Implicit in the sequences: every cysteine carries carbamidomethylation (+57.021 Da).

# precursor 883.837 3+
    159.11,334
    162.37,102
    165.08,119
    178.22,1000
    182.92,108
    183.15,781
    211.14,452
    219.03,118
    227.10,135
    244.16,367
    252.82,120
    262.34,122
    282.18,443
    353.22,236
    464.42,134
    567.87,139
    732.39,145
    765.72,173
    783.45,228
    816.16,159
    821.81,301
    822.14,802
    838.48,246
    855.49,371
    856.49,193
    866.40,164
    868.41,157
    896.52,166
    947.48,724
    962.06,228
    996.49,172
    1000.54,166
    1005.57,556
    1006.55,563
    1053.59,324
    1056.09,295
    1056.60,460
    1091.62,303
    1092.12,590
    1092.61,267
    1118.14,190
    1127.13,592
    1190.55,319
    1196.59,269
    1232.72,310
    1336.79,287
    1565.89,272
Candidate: SVPLAATSMLITQGLISKGILSSHPK (very likely)
Mods: none
Elemental formula: C118H205N31O35S
Theoretical neutral mass: 2648.4935 Da
Intensity explained: 40%
Bond coverage: 11 of 25
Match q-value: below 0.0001
Source protein: OCIA domain-containing protein 1 (OCIAD1, Q9NX40)
Protein positions: 47-72
Species: Homo sapiens
Measured neutral mass: 2648.489 Da
Fragment assignments:
- 159.11: a2+
- 244.16: y2+
- 282.18: internal PLA
- 353.22: internal PLAA
- 783.45: y15++
- 838.48: y8+
- 896.52: y17++
- 962.06: y18++
- 1005.57: y19++
- 1053.59: y10+
- 1056.09: y20++
- 1056.60: y20++ 13C
- 1091.62: b22++
- 1092.12: b22++ 13C
- 1127.13: y22++
- 1336.79: y13+
- 1565.89: y15+

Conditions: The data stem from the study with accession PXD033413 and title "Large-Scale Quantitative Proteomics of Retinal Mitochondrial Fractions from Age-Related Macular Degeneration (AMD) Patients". Sample from Homo sapiens. Sample details: material: retinal pigment epithelium, organelle-enriched fraction; clinical group: no AMD (Minnesota Grading System stage 1). The protein sample was treated with trypsin for digestion. Instrument = Orbitrap Fusion Lumos.